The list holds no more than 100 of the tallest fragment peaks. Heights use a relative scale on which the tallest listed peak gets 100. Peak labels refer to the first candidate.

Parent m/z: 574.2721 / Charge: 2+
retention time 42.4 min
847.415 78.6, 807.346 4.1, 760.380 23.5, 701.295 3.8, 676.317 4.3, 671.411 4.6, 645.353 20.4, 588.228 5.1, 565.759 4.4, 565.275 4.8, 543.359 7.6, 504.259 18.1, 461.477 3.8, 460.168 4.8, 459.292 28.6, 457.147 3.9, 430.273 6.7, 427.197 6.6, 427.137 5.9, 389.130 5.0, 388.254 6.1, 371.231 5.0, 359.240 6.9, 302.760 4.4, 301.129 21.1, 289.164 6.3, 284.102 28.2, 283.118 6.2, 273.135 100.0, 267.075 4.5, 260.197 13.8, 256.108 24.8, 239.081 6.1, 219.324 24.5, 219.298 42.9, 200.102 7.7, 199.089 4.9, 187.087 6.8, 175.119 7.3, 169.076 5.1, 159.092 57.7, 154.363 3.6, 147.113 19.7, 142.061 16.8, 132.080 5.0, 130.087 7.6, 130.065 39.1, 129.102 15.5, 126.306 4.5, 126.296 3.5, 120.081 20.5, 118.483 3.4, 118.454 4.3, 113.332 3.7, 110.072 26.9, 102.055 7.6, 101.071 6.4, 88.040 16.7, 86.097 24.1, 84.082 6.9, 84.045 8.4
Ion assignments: y1 +K (147.113); y2 +L (260.197); y3 +Q (388.254); y4 +A (459.292); y6 +AD (645.353); y7 +D (760.380); y8 +S (847.415); b2 +NW (301.129); y1-H2O (129.102); y1-NH3 (130.087); y3-NH3 (371.231); b2-H2O (283.118); b2-NH3 (284.102); a2 (273.135); precursor-NH3 2+ (565.759); int. AQ (200.102); int. SDAD (389.130); imm(Q-NH3) (84.045); imm(K-NH3) (84.082); imm(L/I) (86.097); imm(D) (88.040); imm(Q) (101.071); imm(W) (159.092)
Leading candidate: NWSDADAQLK, probability 0.99
Formula: C49H74N14O18
Theoretical neutral mass: 1146.5306 Da
Matched intensity: 58%
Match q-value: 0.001
Measured neutral mass: 1146.530 Da
Order taken from the database: N1-W2, A5-D6

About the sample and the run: The sample was sourced from Drosophila melanogaster. Protein cleavage by trypsin. Fragmentation by HCD; spectra measured on Q Exactive HF.